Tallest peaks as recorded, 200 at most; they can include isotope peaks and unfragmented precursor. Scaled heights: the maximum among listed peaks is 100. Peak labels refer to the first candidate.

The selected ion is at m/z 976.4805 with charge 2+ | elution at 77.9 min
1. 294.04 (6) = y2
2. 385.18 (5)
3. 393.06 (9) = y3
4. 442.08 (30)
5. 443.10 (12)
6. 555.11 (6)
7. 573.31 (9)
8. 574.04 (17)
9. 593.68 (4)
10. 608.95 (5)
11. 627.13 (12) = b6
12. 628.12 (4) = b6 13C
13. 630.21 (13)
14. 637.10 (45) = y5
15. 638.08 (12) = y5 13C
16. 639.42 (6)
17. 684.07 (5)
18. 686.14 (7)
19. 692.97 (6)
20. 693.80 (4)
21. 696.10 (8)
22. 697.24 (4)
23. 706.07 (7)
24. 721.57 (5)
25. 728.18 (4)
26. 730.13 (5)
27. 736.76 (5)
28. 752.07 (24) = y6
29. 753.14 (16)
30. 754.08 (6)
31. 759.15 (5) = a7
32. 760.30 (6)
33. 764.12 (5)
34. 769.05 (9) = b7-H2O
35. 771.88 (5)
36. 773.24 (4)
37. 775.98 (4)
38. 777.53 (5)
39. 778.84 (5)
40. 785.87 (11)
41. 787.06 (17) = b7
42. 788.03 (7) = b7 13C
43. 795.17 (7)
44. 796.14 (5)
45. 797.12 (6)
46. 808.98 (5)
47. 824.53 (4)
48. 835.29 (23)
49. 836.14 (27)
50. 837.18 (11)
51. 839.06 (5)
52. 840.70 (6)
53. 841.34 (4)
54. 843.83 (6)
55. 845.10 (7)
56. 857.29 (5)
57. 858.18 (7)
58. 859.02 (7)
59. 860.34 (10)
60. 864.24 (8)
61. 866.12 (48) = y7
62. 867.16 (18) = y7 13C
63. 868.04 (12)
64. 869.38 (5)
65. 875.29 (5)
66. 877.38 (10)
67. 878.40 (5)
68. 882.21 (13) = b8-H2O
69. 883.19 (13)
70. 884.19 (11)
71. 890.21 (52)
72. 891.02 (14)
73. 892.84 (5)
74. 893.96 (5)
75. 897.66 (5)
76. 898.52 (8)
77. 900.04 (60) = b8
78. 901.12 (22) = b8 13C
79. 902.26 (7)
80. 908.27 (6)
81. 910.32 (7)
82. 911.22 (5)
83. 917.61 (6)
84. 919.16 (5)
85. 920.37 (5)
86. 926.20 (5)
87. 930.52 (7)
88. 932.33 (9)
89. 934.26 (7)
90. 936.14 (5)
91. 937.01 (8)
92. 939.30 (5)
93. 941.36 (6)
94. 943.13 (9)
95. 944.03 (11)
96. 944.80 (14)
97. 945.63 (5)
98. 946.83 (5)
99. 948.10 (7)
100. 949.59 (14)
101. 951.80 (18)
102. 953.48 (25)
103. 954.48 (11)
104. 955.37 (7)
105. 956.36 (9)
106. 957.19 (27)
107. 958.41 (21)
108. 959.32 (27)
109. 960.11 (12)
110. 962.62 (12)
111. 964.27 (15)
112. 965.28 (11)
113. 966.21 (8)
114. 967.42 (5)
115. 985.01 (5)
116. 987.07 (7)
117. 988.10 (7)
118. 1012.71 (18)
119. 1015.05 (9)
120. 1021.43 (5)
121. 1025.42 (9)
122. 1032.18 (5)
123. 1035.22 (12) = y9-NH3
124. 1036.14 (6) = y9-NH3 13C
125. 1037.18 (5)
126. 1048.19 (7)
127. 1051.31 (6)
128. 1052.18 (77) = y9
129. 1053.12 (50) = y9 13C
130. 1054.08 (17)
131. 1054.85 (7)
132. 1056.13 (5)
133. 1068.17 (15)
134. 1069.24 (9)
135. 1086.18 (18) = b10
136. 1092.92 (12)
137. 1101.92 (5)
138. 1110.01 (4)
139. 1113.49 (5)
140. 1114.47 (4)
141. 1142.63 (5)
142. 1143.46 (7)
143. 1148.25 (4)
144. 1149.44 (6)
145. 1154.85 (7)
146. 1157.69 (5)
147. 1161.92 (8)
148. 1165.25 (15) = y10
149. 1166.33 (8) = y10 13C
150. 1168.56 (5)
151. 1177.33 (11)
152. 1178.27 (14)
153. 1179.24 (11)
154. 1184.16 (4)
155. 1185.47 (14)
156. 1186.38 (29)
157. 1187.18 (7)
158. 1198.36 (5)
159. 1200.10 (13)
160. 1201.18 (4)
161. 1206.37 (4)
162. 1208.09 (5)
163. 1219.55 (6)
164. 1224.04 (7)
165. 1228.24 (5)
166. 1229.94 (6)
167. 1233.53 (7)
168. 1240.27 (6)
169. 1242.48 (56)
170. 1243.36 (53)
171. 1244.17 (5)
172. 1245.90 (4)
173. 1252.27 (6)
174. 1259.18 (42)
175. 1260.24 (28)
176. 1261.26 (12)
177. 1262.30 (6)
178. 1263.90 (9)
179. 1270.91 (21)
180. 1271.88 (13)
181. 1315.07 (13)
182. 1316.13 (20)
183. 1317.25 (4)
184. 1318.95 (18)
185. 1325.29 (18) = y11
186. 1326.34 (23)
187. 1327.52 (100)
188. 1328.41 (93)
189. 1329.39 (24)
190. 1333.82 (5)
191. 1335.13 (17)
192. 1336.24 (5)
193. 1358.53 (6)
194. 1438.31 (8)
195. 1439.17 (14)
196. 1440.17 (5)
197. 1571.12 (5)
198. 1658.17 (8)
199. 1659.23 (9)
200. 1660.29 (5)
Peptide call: GVDEILC[Carbamidomethyl]ISVNDPFVM[Oxidation]K
Conf.: 0.99
Modifications: carbamidomethylation on C7 and oxidation on M16
Chemical formula: C85H138N20O28S2
Calculated mass: 1950.9431 Da
Precursor error: +1.7 ppm

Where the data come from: The proteins underwent trypsin digestion. Fragmentation type: CID. The fragment scans are low resolution (about ±0.5 m/z).